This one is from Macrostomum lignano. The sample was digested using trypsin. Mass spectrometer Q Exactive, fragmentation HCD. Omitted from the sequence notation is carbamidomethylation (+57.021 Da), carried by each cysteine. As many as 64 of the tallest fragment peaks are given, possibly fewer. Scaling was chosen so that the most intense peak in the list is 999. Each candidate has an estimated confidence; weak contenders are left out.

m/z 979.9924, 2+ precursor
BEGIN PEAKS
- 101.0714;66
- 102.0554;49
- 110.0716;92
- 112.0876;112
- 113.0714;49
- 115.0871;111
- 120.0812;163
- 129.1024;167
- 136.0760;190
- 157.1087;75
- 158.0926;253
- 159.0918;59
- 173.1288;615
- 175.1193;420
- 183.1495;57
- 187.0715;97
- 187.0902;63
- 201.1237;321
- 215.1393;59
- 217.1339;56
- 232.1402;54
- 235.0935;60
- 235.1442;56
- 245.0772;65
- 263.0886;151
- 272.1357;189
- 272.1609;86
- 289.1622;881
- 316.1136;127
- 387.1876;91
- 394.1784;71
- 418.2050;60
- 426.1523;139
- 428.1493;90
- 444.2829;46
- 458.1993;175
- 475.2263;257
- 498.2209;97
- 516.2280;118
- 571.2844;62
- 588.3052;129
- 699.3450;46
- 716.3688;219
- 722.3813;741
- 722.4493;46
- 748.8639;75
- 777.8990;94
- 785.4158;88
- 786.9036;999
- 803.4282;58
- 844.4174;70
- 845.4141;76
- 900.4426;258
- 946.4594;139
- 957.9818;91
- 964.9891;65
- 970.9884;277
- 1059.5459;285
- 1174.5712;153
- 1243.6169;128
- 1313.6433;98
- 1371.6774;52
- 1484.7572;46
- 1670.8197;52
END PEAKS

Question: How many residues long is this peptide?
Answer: Its length is 18 residues.

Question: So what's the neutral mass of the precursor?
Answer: 1957.970 Da, obtained as 2 × (m/z − 1.00728).

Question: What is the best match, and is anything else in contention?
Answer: SLADEIRDLTEQLGEGGR (firm)

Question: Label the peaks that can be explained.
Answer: 101.0714 imm. Q, 102.0554 imm. E, 112.0876 imm. R-NH3, 157.1087 y1-H2O, 158.0926 y1-NH3, 173.1288 a2, 175.1193 y1, 187.0715 int. AD, 201.1237 b2, 215.1393 int. LT, 232.1402 y2, 245.0772 int. DE, 272.1357 y3-NH3, 272.1609 b3, 289.1622 y3, 316.1136 int. ADE, 387.1876 b4, 418.2050 y4, 458.1993 y5-NH3, 475.2263 y5, 498.2209 b5-H2O, 516.2280 b5, 571.2844 y6-NH3, 588.3052 y6, 699.3450 y7-NH3, 716.3688 y7, 722.3813 y13++, 777.8990 y14-H2O++, 785.4158 b7, 786.9036 y14++, 844.4174 y15++, 845.4141 y8, 900.4426 b8, 946.4594 y9, 970.9884 parent-H2O++, 1059.5459 y10, 1174.5712 y11, 1243.6169 b11, 1313.6433 y12-NH3, 1371.6774 b12, 1484.7572 b13, 1670.8197 b15

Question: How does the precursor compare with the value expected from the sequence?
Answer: theoretical_mz=979.9925; error=-0.1 ppm.

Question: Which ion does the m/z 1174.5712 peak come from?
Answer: The peak at m/z 1174.5712 comes from y11, that is, the last 11 residues (DLTEQLGEGGR), charge 1+.